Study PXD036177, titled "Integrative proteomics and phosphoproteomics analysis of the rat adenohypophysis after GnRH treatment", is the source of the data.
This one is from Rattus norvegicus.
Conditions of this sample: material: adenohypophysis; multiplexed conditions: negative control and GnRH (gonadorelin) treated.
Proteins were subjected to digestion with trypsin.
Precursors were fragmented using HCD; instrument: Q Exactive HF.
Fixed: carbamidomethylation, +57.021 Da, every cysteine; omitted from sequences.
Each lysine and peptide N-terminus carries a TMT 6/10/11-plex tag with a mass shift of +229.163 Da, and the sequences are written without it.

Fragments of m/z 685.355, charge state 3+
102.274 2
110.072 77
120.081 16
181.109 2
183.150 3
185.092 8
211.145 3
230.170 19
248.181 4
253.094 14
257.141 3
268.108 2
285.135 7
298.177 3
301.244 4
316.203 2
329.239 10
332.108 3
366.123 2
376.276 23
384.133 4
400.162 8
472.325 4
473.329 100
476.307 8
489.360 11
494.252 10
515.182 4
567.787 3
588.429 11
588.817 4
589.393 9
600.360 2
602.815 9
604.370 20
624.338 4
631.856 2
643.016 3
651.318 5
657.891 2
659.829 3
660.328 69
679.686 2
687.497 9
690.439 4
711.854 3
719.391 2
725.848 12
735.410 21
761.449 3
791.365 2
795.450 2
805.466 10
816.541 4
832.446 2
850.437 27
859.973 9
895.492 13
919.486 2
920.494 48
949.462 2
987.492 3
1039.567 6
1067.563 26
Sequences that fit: {"VFITDDFHDMMPK": 0.99}
Mods: only the fixed ones
Calculated monoisotopic mass: 2053.0419 Da
Intensity explained: 81%
Bond coverage: 12 of 12
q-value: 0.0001
From protein: Endoplasmin (Hsp90b1, Q66HD0)
Residues: 416-428
Species: Rattus norvegicus
Observed mass: 2053.043 Da
Residues the ladder does not order: none
Fragment ions: 376.276 is y1+, 473.329 is y2+, 604.370 is y3+, 735.410 is y4+, 850.437 is y5+, 987.492 is y6+, 494.252 is y6++, 567.787 is y7++, 329.239 is b1+, 476.307 is b2+, 589.393 is b3+, 690.439 is b4+, 805.466 is b5+, 920.494 is b6+, 1067.563 is b7+, 602.815 is b8++, 660.328 is b9++, 725.848 is b10++, 791.365 is b11++, 651.318 is b9-H2O++, 301.244 is a1+, 1039.567 is a7+, 679.686 is precursor-NH3+++, 253.094 is internal-HD, 257.141 is internal-FH-CO, 285.135 is internal-FH, 332.108 is internal-TDD, 384.133 is internal-HDM, 400.162 is internal-DFH, 110.072 is Imm-H, 120.081 is Imm-F, 230.170 is tag ion